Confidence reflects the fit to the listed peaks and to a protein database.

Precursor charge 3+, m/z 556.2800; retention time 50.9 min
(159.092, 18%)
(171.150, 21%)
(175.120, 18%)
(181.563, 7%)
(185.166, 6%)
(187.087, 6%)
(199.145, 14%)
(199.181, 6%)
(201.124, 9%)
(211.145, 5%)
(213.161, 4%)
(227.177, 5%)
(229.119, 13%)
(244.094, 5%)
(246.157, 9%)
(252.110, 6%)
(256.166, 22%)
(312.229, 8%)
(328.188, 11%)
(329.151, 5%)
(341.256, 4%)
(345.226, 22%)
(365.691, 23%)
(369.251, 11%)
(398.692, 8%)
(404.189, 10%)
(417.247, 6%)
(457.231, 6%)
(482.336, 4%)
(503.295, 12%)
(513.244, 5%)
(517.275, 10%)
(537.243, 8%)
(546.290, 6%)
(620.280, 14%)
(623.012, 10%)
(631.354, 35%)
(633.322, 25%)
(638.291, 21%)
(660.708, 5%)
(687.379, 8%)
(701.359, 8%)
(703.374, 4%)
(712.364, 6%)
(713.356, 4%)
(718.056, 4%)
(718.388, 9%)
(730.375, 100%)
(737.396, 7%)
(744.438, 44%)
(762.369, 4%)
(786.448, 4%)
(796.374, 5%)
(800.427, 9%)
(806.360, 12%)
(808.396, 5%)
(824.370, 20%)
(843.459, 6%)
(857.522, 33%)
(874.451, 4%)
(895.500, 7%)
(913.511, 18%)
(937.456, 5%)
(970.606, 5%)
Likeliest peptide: NHDK[+42.0106]TWLPSEIER
Certainty: firm
Calculated mass: 1665.8111 Da; Precursor error: +4.2 ppm; Bonds covered: 9 of 12; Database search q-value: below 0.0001; From protein: Uncharacterized vacuolar membrane protein YNL115C (YNL115C, P53925); Protein's organism: Saccharomyces cerevisiae; Neutral mass: 1665.818 Da; Residues the ladder does not order: N1-H2, D3-K4, I11-E12
Peaks accounted for: 175.12 -> y1 | 417.25 -> y3 | 546.29 -> y4 | 633.32 -> y5 | 730.38 -> y6 | 365.69 -> y6²⁺ | 843.46 -> y7 | 252.11 -> b2 | 537.24 -> b4 | 638.29 -> b5 | 824.37 -> b6 | 937.46 -> b7 | 712.36 -> y6-H2O | 620.28 -> b5-H2O | 806.36 -> b6-H2O | 796.37 -> a6 | 159.09 -> immonium W

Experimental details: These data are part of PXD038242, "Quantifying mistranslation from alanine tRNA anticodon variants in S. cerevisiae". This one is from Saccharomyces cerevisiae. Recorded for this sample: material: cells; medium: medium lacking leucine and uracil. Proteolytic enzyme: trypsin. Spectra were acquired by HCD fragmentation; the instrument was Orbitrap Eclipse.